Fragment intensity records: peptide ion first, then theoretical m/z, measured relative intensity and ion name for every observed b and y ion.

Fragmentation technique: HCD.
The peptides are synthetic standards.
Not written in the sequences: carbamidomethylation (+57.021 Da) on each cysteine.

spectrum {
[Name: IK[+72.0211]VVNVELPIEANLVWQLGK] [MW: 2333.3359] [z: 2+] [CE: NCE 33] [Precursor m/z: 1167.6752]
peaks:
147.113[3] "y1"; 204.134[5] "y2"; 314.207[100] "b2"; 317.218[15] "y3"; 413.276[60] "b3"; 445.277[6] "y4"; 512.344[14] "b4"; 626.387[10] "b5"
631.356[39] "y5"; 725.456[15] "b6"; 730.425[16] "y6"; 843.509[4] "y7"; 854.498[5] "b7"; 957.552[7] "y8"; 961.541[2] "y17²⁺"; 967.582[2] "b8"
1009.570[11] "b17²⁺"; 1028.589[8] "y9"; 1157.631[6] "y10"; 1270.715[2] "y11"; 1367.768[44] "y12"; 1480.852[10] "y13"; 1609.895[11] "y14"; 1708.963[3] "y15"
1823.006[3] "y16"; 1922.075[3] "y17"
}

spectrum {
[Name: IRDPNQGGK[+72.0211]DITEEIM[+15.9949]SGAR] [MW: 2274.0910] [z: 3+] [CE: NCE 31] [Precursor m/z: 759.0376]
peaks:
175.119[34] "y1"; 241.640[1] "b4²⁺"; 246.156[10] "y2"; 269.126[6] "y5²⁺"; 270.192[29] "b2"; 298.661[5] "b5²⁺"; 303.178[18] "y3"; 325.668[4] "y6²⁺"
362.690[4] "b6²⁺"; 385.219[61] "b3"; 390.210[37] "y4"; 454.711[3] "y8²⁺"; 482.272[5] "b4"; 505.235[5] "y9²⁺"; 519.770[13] "b9²⁺"; 537.245[51] "y5"
577.283[58] "b10²⁺"; 596.315[35] "b5"; 619.290[4] "y11²⁺"; 633.826[13] "b11²⁺"; 650.329[60] "y6"; 684.349[14] "b12²⁺"; 724.374[60] "b6"; 748.871[19] "b13²⁺"
776.370[2] "y14²⁺"; 779.372[69] "y7"; 781.395[31] "b7"; 813.392[2] "b14²⁺"; 838.417[39] "b8"; 897.420[1] "y16²⁺"; 908.414[79] "y8"; 945.947[2] "y17²⁺"
1003.460[1] "y18²⁺"; 1009.462[100] "y9"; 1038.533[34] "b9"; 1081.511[3] "y19²⁺"; 1122.546[16] "y10"; 1153.560[80] "b10"; 1237.573[21] "y11"; 1266.644[13] "b11"
1367.691[3] "b12"; 1494.710[1] "y13"; 1496.734[1] "b13"; 1625.777[3] "b14"
}

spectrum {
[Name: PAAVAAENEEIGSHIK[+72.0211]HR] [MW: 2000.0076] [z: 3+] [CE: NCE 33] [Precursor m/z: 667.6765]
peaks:
169.097[78] "b2"; 175.119[29] "y1"; 240.134[100] "b3"; 312.178[23] "y2"; 339.203[28] "b4"; 381.722[7] "y5²⁺"; 410.240[10] "b5"; 425.238[3] "y6²⁺"
453.749[12] "y7²⁺"; 481.277[5] "b6"; 510.291[8] "y8²⁺"; 512.294[34] "y3"; 574.812[5] "y9²⁺"; 610.320[3] "b7"; 625.378[19] "y4"; 639.333[6] "y10²⁺"
688.826[1] "b14²⁺"; 696.355[20] "y11²⁺"; 724.362[2] "b8"; 760.876[16] "y12²⁺"; 762.437[18] "y5"; 796.395[45] "y13²⁺"; 831.913[75] "y14²⁺"; 849.469[18] "y6"
853.405[3] "b9"; 881.448[26] "y15²⁺"; 906.490[84] "y7"; 916.966[39] "y16²⁺"; 952.485[21] "y17²⁺"; 982.448[3] "b10"; 1019.574[36] "y8"; 1148.617[24] "y9"
1152.553[1] "b12"; 1277.660[13] "y10"; 1391.703[14] "y11"; 1520.745[7] "y12"; 1591.782[4] "y13"; 1662.819[2] "y14"
}

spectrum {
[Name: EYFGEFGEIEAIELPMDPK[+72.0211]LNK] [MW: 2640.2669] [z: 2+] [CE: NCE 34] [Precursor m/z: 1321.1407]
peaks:
147.113[4] "y1"; 261.156[7] "y2"; 293.113[8] "b2"; 374.240[8] "y3"; 440.182[3] "b3"; 497.203[5] "b4"; 574.356[6] "y4"; 626.246[4] "b5"
671.409[100] "y5"; 773.314[3] "b6"; 786.436[7] "y6"; 830.336[3] "b7"; 959.378[5] "b8"; 1014.529[55] "y8"; 1072.462[4] "b9"; 1127.613[13] "y9"
1256.656[9] "y10"; 1369.740[5] "y11"; 1440.777[6] "y12"; 1569.819[2] "y13"; 1868.967[3] "y16"
}

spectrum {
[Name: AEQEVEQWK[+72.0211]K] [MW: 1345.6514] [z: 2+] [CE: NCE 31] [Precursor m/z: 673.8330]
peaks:
147.113[100] "y1"; 201.087[87] "b2"; 329.146[36] "b3"; 347.229[72] "y2"; 445.243[11] "y6²⁺"; 458.188[46] "b4"; 533.308[80] "y3"; 557.257[15] "b5"
573.793[3] "y8²⁺"; 638.314[14] "y9²⁺"; 661.367[42] "y4"; 686.299[2] "b6"; 790.409[96] "y5"; 814.358[3] "b7"; 889.478[60] "y6"; 1000.437[1] "b8"
1018.520[42] "y7"; 1146.579[44] "y8"; 1275.622[1] "y9"
}